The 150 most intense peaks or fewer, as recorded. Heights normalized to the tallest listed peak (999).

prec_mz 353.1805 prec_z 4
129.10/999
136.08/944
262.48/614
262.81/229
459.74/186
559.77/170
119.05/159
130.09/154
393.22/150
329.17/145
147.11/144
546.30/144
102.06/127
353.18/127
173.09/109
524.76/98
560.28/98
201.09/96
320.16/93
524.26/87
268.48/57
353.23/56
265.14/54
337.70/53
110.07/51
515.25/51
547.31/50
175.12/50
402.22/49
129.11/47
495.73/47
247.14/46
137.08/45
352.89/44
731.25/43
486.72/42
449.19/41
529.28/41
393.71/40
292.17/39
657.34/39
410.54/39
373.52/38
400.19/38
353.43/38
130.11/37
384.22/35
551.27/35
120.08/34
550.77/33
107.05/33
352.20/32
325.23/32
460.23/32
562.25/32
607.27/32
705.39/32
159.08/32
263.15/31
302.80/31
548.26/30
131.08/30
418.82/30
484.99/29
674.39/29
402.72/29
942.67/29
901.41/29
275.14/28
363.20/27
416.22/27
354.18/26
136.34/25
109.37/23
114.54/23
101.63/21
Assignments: imm E (102.06), y(1)-H2O (129.10), y(1)-NH3 (130.09), y(1)-H2O 13C (130.11), imm Y (136.08), imm Y 13C (137.08), y(1) (147.11), internal AE-CO (173.09), internal AE (201.09), y(4)-NH3^2 (265.14), y(6)^3 (268.48), b(2)-NH3 (275.14), b(2) (292.17), y(5)^2 (337.70), precursor^4 (353.18), precursor^4 13C (353.43), b(3) (363.20), y(9)^3 (373.52), y(6)-H2O^2 (393.22), y(6)-H2O^2 13C (393.71), internal QRD (400.19), y(6)^2 (402.22), y(6)^2 13C (402.72), y(10)^3 (416.22), y(7)^2 (459.74), y(8)-H2O^2 (515.25), y(8)^2 (524.26), y(8)^2 13C (524.76), y(4)-NH3 (529.28), y(4) (546.30), y(9)-H2O^2 (550.77), y(9)-NH3^2 (551.27), y(9)^2 (559.77), b(5) (607.27), y(5) (674.39)
What it could be:
- YKAEDEKQRDK (very high, 99%)
Precursor mass error: -1.2 ppm; Matched intensity: 63%; Protein's organism: Homo sapiens; Neutral mass: 1408.693 Da; Order not shown by the fragments: Q8-D10

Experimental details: Organism(s): Homo sapiens. Conditions of this sample: material: cell line; strain: OVCA433. The digest was prepared with trypsin. Precursors were fragmented using HCD.